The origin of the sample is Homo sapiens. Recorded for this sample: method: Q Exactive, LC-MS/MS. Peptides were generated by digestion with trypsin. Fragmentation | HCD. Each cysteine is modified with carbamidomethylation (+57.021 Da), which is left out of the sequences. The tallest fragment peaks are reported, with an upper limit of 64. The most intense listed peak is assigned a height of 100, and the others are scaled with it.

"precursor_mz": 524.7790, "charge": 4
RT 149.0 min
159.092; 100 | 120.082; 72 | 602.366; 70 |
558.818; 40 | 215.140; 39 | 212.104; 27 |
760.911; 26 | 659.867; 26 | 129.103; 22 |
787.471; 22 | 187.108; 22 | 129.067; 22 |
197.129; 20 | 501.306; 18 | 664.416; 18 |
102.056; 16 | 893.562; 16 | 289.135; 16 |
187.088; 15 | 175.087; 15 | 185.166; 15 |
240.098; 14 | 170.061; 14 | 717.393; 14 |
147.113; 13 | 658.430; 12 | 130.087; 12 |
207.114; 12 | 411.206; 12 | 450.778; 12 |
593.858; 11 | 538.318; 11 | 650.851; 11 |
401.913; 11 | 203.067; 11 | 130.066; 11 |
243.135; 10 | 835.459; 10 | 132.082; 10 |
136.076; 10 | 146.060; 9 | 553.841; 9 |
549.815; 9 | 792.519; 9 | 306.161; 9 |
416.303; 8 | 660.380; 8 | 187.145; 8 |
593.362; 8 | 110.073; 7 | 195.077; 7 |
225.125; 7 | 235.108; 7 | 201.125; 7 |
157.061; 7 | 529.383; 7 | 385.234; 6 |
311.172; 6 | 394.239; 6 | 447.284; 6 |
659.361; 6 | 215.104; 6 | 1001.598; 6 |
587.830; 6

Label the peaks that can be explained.
147.113 = y1 +K | 664.416 = y5 | 792.519 = y6 +K | 893.562 = y7 +T | 447.284 = y7++ | 553.841 = y9++ +NV | 602.366 = y10++ +P | 401.913 = y10+++ | 717.393 = y12++ +DD | 760.911 = y13++ +S | 243.135 = b2 +EL | 129.103 = y1-H2O | 130.087 = y1-NH3 | 593.362 = y10-H2O++ | 593.858 = y10-NH3++ | 225.125 = b2-H2O | 411.206 = b3-H2O | 102.056 = a1 | 215.140 = a2 | 201.125 = internal VT | 203.067 = internal SD | 207.114 = internal FS-CO | 212.104 = internal PN | 235.108 = internal FS | 311.172 = internal PNV | 120.082 = imm F | 159.092 = imm W

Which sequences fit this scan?
ELWFSDDPNVTKTLRFK
Assignment confidence: 99%
Not ruled out: none close

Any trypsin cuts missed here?
Uncut after K12 and R15; total 2.

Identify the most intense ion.
That's imm W at m/z 159.092, in other words the immonium ion of tryptophan.

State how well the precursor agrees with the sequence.
m/z calculated: 524.7757. Resulting error: +6.2 ppm.